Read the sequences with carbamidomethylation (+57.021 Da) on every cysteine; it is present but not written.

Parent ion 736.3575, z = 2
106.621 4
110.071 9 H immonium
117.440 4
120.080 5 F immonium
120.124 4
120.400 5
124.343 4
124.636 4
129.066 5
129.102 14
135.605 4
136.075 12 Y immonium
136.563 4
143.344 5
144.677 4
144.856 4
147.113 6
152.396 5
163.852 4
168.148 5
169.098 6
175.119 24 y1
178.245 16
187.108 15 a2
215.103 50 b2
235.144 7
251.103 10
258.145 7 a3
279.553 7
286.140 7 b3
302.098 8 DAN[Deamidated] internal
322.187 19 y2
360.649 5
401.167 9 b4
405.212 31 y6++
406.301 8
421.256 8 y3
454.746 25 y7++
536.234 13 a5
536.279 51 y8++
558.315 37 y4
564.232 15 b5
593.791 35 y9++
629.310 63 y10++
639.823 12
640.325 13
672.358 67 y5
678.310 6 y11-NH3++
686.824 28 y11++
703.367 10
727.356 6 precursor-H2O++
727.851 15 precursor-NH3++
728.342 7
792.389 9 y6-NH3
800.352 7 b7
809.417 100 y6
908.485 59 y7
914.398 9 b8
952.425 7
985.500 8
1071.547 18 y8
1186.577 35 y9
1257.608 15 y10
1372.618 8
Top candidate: VDAN[Deamidated]YVHNHVFR
Probability: 0.99
Modified residues: deamidation on N4
Elemental formula: C66H94N20O19
Monoisotopic mass: 1470.7004 Da
Mass error: +0.0 ppm
Share of listed intensity explained: 80%
Bond coverage: 11 of 11
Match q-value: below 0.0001
Observed mass: 1470.700 Da
Residues the ladder does not order: none

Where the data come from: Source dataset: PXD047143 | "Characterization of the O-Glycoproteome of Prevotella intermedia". Species sampled: Prevotella intermedia ATCC 25611 = DSM 20706. Recorded for this sample: strain: ATCC 25611. For digestion, trypsin was used. Note that the instrument was Orbitrap Fusion Lumos.